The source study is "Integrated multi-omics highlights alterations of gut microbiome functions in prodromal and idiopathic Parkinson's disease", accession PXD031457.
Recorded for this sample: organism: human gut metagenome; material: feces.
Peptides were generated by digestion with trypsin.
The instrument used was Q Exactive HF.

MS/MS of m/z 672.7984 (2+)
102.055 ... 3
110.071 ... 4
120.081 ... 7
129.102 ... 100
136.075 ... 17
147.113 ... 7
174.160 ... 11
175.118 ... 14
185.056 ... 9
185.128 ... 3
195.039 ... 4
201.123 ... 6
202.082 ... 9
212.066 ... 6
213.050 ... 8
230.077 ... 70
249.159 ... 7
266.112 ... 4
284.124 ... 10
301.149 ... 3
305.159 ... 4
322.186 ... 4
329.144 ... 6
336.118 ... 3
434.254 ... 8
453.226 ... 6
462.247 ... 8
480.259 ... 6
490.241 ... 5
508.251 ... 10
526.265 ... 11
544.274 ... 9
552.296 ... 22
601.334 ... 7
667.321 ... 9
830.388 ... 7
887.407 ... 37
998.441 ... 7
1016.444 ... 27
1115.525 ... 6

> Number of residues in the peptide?
Number of residues: 11.

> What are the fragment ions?
102.055 → imm E
120.081 → imm F
136.075 → imm Y
175.118 → y1
202.082 → a2
212.066 → b2-H2O
213.050 → b2-NH3
230.077 → b2
301.149 → a3
305.159 → y2-NH3
322.186 → y2
329.144 → b3
336.118 → int. GYD
453.226 → y3
552.296 → y4
667.321 → y5
830.388 → y6
887.407 → y7
998.441 → y8-H2O
1016.444 → y8
1115.525 → y9

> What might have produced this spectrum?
{"DNVEGYDVMFR": 0.99}

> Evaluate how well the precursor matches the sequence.
Calculation gives m/z 672.7981, hence an error of +0.5 ppm.

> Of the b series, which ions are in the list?
b2 and b3.

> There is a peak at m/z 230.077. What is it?
m/z 230.077: b2, the first 2 residues (DN), charge 1+.

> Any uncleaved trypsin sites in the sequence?
No site was missed.